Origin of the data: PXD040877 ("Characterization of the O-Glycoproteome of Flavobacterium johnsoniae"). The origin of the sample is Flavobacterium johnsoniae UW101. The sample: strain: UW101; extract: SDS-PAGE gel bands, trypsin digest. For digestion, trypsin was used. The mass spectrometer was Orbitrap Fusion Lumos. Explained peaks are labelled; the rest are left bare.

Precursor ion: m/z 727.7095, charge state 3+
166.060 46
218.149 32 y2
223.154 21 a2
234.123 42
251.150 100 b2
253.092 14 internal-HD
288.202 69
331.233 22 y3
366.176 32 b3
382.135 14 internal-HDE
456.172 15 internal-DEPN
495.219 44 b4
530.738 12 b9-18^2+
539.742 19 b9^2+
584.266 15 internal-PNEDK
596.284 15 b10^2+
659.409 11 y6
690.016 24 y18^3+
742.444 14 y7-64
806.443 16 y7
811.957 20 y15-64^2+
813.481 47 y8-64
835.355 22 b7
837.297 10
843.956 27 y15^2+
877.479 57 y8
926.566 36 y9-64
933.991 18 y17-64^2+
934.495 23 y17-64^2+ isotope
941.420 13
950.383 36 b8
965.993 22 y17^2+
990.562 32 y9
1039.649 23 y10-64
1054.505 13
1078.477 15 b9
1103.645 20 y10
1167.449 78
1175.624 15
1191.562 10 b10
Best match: IHDEPNEDKLIAM[Oxidation]QTVIAK
Probability: 0.99
Modified residues: oxidation on M13
Chemical formula: C94H157N25O32S
Precursor error: -3.7 ppm
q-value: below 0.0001
Protein: Ribonuclease R (rnr, A5FL71)
Residues: 493-511
Organism: Flavobacterium johnsoniae
Observed mass: 2180.107 Da